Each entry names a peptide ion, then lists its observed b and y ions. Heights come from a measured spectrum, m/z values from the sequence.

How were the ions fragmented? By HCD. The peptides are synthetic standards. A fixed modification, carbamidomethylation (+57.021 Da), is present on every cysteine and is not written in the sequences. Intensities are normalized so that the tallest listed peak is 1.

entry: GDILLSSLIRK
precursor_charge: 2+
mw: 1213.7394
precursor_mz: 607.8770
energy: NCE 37
- 147.113,0.01 (y1)
- 173.056,0.04 (b2)
- 286.140,0.90 (b3)
- 303.214,0.06 (y2)
- 352.227,0.02 (y6++)
- 399.224,0.21 (b4)
- 408.769,0.05 (y7++)
- 416.298,0.06 (y3)
- 465.311,0.05 (y8++)
- 512.308,0.02 (b5)
- 521.853,0.01 (y9++)
- 529.382,0.06 (y4)
- 616.414,0.23 (y5)
- 703.446,1.00 (y6)
- 816.530,0.80 (y7)
- 929.614,0.29 (y8)
- 1042.698,0.01 (y9)

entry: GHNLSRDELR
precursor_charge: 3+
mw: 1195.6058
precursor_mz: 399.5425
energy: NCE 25
- 175.119,0.04 (y1)
- 195.088,0.39 (b2)
- 288.203,0.12 (y2)
- 309.131,0.03 (b3)
- 388.206,0.44 (y6++)
- 390.691,0.01 (b7++)
- 417.246,0.03 (y3)
- 422.215,0.01 (b4)
- 444.749,0.17 (y7++)
- 455.212,0.04 (b8++)
- 501.770,1.00 (y8++)
- 532.273,0.02 (y4)

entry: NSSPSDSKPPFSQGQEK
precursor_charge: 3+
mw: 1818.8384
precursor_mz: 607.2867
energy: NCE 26
- 202.082,0.30 (b2)
- 289.114,0.06 (b3)
- 461.235,0.01 (y4)
- 509.254,0.10 (y9++)
- 573.301,0.02 (y10++)
- 616.817,0.07 (y11++)
- 674.331,0.05 (y12++)
- 676.326,0.02 (y6)
- 717.847,0.12 (y13++)
- 766.373,1.00 (y14++)
- 809.889,0.31 (y15++)
- 853.405,0.04 (y16++)
- 920.447,0.03 (y8)
- 1017.500,0.23 (y9)

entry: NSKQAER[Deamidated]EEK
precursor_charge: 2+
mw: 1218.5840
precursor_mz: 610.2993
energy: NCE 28
- 147.113,0.46 (y1)
- 202.082,0.22 (b2)
- 276.155,0.55 (y2)
- 330.177,0.27 (b3)
- 405.198,0.77 (y3)
- 458.236,0.35 (b4)
- 509.762,0.85 (y8++)
- 529.273,0.08 (b5)
- 553.278,0.65 (y9++)
- 562.283,0.40 (y4)
- 658.315,0.30 (b6)
- 691.326,0.26 (y5)
- 762.363,0.75 (y6)
- 890.421,1.00 (y7)
- 944.443,0.09 (b8)
- 1018.516,0.23 (y8)
- 1073.486,0.11 (b9)

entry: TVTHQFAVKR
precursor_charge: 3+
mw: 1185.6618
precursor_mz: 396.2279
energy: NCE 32
- 175.119,0.50 (y1)
- 201.123,0.22 (b2)
- 201.645,0.03 (y3++)
- 237.163,0.02 (y4++)
- 303.214,0.17 (y2)
- 310.698,0.01 (y5++)
- 374.727,0.02 (y6++)
- 402.282,0.23 (y3)
- 443.256,0.51 (y7++)
- 473.319,0.30 (y4)
- 493.780,0.36 (y8++)
- 543.314,0.05 (y9++)
- 567.289,0.04 (b5)
- 620.388,0.60 (y5)
- 748.446,1.00 (y6)
- 885.505,0.04 (y7)

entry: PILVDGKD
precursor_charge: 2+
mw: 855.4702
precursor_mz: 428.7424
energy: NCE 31
- 134.045,0.06 (y1)
- 211.144,0.75 (b2)
- 262.140,0.17 (y2)
- 319.161,0.34 (y3)
- 324.228,0.24 (b3)
- 380.216,0.09 (y7++)
- 434.188,1.00 (y4)
- 533.257,0.54 (y5)
- 646.341,0.84 (y6)
- 759.425,0.25 (y7)

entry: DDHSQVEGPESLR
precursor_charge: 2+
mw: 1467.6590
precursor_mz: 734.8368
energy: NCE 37
- 175.119,0.54 (y1)
- 231.061,0.02 (b2)
- 288.203,0.08 (y2)
- 368.120,0.89 (b3)
- 375.235,0.34 (y3)
- 455.152,0.35 (b4)
- 504.278,0.02 (y4)
- 583.211,0.26 (b5)
- 601.330,0.18 (y5)
- 619.810,0.13 (y11++)
- 658.352,1.00 (y6)
- 677.323,0.02 (y12++)
- 682.279,0.12 (b6)
- 787.394,0.72 (y7)
- 811.322,0.05 (b7)
- 886.463,0.60 (y8)
- 1014.521,0.39 (y9)
- 1101.553,0.83 (y10)

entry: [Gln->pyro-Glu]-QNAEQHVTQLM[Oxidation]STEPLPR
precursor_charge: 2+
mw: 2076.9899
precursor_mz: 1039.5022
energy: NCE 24
- 272.172,0.35 (y2)
- 426.162,0.07 (b4)
- 482.309,0.64 (y4)
- 554.221,0.06 (b5)
- 611.351,0.15 (y5)
- 691.279,0.57 (b6)
- 712.399,0.07 (y6)
- 762.896,0.44 (y13++)
- 790.348,1.00 (b7)
- 799.431,0.27 (y7)
- 826.925,0.44 (y14++)
- 891.396,0.29 (b8)
- 926.965,0.10 (y16++)
- 946.466,0.19 (y8)
- 1019.454,0.24 (b9)
- 1059.550,0.39 (y9)
- 1132.538,0.29 (b10)
- 1187.609,0.26 (y10)
- 1279.574,0.13 (b11)
- 1288.657,1.00 (y11)
- 1387.725,0.29 (y12)
- 1524.784,0.14 (y13)
- 1596.696,0.17 (b14)
- 1806.833,0.09 (b16)

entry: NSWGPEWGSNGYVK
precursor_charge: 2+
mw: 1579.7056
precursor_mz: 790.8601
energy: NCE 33
- 147.113,0.28 (y1)
- 202.082,0.38 (b2)
- 246.181,0.18 (y2)
- 388.162,0.44 (b3)
- 409.245,0.05 (y3)
- 445.183,0.06 (b4)
- 466.266,0.11 (y4)
- 568.772,0.31 (y10++)
- 580.309,0.14 (y5)
- 597.283,0.06 (y11++)
- 667.341,0.16 (y6)
- 671.278,0.03 (b6)
- 690.323,0.05 (y12++)
- 724.362,0.83 (y7)
- 910.442,0.58 (y8)
- 1039.484,0.15 (y9)
- 1136.537,0.59 (y10)
- 1193.559,1.00 (y11)
- 1379.638,0.08 (y12)